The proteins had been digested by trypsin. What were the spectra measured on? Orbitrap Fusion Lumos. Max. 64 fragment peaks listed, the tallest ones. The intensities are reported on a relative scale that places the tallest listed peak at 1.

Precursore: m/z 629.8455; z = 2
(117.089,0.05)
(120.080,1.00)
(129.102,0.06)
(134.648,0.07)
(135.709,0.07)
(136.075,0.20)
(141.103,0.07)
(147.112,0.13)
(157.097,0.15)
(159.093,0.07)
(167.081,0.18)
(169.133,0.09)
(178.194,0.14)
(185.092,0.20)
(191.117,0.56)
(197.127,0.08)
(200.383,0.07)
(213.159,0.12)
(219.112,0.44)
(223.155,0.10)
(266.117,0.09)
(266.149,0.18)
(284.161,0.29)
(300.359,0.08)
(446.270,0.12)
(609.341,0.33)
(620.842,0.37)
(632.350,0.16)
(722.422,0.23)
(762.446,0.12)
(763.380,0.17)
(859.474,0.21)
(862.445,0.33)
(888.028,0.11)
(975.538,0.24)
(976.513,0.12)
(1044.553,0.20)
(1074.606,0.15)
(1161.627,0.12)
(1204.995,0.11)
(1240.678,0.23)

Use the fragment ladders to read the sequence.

At charge 2+, a precursor m/z of 629.8455 gives a neutral mass of 1257.676 Da.

y series (read from the C-terminus; start 19.018, water plus a proton):
y1 147.112: +128.094 = K
y3 446.270: +299.158 = tentatively L/I + W, order unknown
y(n) 632.350: +186.080 = tentatively W, or A + D, or E + G, order unknown
y(n) 763.380: +131.030 = M
y(n) 862.445: +99.065 = V
y(n) 975.538: +113.093 = L/I
y(n) 1074.606: +99.068 = V
y(n) 1161.627: +87.021 = S
Beyond the last y ion, up to the whole peptide (MH+): 97.06 = P

b series, N-terminal end first, starting from the mass of a proton (1.007):
b2 185.092: +184.085 = tentatively P + S, order unknown
b3 284.161: +99.069 = V

So far the sequence reads PSVLVM[186.080 Da][299.158 Da]K, with masses in place of the unread parts. Leu and Ile weigh the same, so both are written L.

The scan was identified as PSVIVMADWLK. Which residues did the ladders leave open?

AD weighs 186.064, for the gap of 186.080.
WL weighs 299.163, for the gap of 299.158.
The peptide's calculated mass is 1257.679 Da.

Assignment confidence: confident
Identified fragments:
- y(1)-H2O+, 129.102
- y(1)+, 147.112
- a(2)+, 157.097
- Imm-W, 159.093
- b(2)-H2O+, 167.081
- b(2)+, 185.092
- int. VI, 213.159
- b(3)-H2O+, 266.149
- b(3)+, 284.161
- y(3)+, 446.270
- b(6)-H2O+, 609.341
- p-H2O++, 620.842
- y(5)+, 632.350
- y(6)+, 763.380
- y(7)+, 862.445
- y(8)+, 975.538
- y(9)+, 1074.606
- y(10)+, 1161.627